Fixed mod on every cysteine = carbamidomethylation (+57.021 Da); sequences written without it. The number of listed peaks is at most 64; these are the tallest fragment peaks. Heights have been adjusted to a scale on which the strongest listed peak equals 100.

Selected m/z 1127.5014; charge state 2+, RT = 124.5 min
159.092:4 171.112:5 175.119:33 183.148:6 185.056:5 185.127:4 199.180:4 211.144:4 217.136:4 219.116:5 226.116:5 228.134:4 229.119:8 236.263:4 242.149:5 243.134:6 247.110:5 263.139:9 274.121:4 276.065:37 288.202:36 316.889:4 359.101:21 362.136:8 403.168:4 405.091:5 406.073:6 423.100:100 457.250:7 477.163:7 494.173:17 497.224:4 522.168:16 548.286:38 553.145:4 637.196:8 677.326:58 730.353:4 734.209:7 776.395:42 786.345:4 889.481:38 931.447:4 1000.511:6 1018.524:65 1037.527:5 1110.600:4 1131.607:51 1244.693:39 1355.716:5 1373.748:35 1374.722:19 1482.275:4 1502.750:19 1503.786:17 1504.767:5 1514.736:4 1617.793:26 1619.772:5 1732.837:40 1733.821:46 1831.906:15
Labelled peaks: 175.119 = y1 +R, 288.202 = y2 +I, 548.286 = y4 +ME, 677.326 = y5 +E, 776.395 = y6 +V, 889.481 = y7 +L, 1018.524 = y8 +E, 1131.607 = y9 +L, 1244.693 = y10 +L, 1617.793 = y13 +DEE, 1732.837 = y14 +D, 1831.906 = y15 +V, 276.065 = b2 +CD, 423.100 = b3 +M[Oxidation], 522.168 = b4 +V, 637.196 = b5 +D, 1000.511 = y8-H2O, 1355.716 = y11-H2O, 359.101 = b3-CH4SO, 405.091 = b3-H2O, 734.209 = b6-H2O, 494.173 = a4, 219.116 = int M[Oxidation]V-CO, 229.119 = int VE, 243.134 = int EL, 247.110 = int M[Oxidation]V, 362.136 = int DM[Oxidation]V, 477.163 = int DM[Oxidation]VD
First choice: CDM[Oxidation]VDDEELLELVEMEIR (0.99)
Modifications: oxidation on M3
Calculated monoisotopic mass: 2252.9851 Da
Explained intensity: 73%
Backbone bonds with an ion: 13 of 17
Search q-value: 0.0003
Stretches of unproven order: C1-D2, D6-E8, M15-E16

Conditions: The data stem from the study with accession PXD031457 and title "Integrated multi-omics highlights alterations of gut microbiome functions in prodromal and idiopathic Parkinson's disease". The sample: organism: human gut metagenome; material: feces. Digestion was done with trypsin. Data were collected on Q Exactive HF.